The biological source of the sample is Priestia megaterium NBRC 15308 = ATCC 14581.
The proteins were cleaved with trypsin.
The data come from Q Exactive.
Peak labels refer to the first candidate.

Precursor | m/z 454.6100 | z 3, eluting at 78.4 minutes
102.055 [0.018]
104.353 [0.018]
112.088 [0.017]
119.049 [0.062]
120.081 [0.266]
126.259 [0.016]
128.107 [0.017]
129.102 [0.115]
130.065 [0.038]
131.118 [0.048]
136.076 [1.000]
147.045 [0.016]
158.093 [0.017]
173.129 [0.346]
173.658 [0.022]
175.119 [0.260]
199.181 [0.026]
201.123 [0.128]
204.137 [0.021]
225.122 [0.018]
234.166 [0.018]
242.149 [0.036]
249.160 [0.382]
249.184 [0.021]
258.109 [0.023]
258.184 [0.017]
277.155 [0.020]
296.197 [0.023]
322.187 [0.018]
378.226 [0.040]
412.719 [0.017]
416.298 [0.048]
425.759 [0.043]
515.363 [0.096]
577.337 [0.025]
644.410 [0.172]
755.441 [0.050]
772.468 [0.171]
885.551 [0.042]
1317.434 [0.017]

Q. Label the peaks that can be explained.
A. 175.119 y1 +R; 416.298 y3 +IK; 515.363 y4 +V; 258.184 y4 2+; 644.410 y5 +E; 772.468 y6 +Q; 885.551 y7 +L; 277.155 b2 +YL; 158.093 y1-NH3; 755.441 y6-NH3; 378.226 y6-NH3 2+; 249.160 a2; 173.129 int(LS-CO); 201.123 int(LS); 242.149 int(LQ); 258.109 int(QE); 102.055 immonium E; 112.088 immonium R-NH3; 136.076 immonium Y

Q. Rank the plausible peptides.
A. YLSLLQEVIKR
ID confidence: 99%

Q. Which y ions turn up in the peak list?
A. y1, y3, y4, y5, y6 and y7.